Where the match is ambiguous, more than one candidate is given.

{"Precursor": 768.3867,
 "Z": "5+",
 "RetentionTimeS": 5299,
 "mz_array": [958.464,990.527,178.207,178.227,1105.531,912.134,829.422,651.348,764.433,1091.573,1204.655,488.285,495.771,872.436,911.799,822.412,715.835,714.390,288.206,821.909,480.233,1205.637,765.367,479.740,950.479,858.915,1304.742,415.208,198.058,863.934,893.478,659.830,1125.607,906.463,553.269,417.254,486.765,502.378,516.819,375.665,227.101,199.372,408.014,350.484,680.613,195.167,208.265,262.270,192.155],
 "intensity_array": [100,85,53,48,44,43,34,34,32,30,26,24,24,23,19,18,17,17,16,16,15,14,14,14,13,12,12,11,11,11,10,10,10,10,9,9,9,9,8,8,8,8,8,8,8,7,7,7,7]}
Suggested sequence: LRFPAEDEFPDLSAHNNHMAK(gg)VLTPELYAELR (confidence 90%)
Molecular formula: C171H261N47O52S
Calculated mass: 3836.8944 Da
Mass error: +0.7 ppm
Share of listed intensity explained: 60%
Bond coverage: 13 of 31
Protein match: Creatine kinase B-type (CKB, P12277)
Taxon: Homo sapiens
Observed mass: 3836.897 Da
Fragment annotation: {"958.464": "b8", "990.527": "y8", "1105.531": "b9", "912.134": "y23^3 iso1", "829.422": "b7", "651.348": "y5", "764.433": "y6", "1091.573": "y9", "1204.655": "y10", "488.285": "y4", "495.771": "y8^2", "911.799": "y23^3", "714.390": "b6", "288.206": "y2", "479.740": "b8^2", "415.208": "b7^2", "893.478": "y7", "553.269": "b9^2", "417.254": "b3", "486.765": "y8-H2O^2", "227.101": "PE internal"}

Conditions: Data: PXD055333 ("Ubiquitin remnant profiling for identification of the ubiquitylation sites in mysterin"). Origin (species): Homo sapiens. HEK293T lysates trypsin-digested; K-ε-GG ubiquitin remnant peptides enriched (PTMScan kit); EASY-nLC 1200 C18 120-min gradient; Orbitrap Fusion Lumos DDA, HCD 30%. Conditions of this sample: strain: HEK293T; material: cells; genotype: mysterin RING finger and ATPase mutant (H4014N/K2426A/K2775A) overexpression; extract: K-ε-GG ubiquitin remnant peptide enrichment. Enzymatic digestion was performed using trypsin. Run on Orbitrap Fusion Lumos, fragmented with HCD.